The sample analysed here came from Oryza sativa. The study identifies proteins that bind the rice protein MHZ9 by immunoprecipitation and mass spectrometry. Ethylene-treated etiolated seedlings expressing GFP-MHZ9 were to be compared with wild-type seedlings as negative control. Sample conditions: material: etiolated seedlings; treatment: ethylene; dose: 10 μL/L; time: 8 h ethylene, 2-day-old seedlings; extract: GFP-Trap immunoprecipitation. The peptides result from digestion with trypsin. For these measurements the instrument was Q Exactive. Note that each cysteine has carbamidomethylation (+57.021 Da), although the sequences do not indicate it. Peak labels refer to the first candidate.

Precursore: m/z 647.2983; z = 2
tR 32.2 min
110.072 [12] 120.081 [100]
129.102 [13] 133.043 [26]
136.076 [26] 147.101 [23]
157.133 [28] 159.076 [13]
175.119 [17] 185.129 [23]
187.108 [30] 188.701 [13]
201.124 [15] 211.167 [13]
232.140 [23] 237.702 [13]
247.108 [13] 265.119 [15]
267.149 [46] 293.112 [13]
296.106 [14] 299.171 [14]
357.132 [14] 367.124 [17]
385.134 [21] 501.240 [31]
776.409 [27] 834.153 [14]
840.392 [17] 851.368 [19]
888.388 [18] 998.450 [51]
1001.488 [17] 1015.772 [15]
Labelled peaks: y1 at 175.119, y2 at 232.140, y5 at 501.240, y9 at 1001.488, b2 at 293.112, a2 at 265.119, immonium C(cam) at 133.043, immonium Y at 136.076
Ranking: {"EYLCNLGPDGR": "50%", "EYICNLGPDGR": "50%"}
Observed mass: 1292.582 Da